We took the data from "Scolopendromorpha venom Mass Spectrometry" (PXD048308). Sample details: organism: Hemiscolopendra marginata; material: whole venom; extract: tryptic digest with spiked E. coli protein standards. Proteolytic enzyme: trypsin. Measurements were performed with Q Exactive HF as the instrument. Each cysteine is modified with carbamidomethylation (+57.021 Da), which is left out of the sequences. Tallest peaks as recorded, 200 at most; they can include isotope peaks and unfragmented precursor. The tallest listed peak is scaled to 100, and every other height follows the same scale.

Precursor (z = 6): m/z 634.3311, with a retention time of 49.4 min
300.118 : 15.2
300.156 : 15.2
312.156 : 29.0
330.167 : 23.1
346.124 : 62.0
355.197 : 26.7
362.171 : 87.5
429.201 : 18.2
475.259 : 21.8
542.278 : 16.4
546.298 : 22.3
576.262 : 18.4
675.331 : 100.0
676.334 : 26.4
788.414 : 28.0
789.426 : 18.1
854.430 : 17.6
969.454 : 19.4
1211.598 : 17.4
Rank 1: FVDLAEIISELTSEEVISQTKEKIEDDKTHEPK
Chance of being right: 0.90
Elemental formula: C166H270N40O61
Calculated monoisotopic mass: 3799.9255 Da
Error: +4.6 ppm
Intensity explained: 85%
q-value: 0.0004
Observed mass: 3799.943 Da
Peak labels: internal DLA 300.156, internal ISE-H2O 312.156, internal ISE 330.167, internal SEE 346.124, y(3)-H2O 355.197, b(3) 362.171, b(4) 475.259, b(5) 546.298, b(6) 675.331, b(6) M+1 676.334, b(7) 788.414, y(7) 854.430, y(8) 969.454, y(10) 1211.598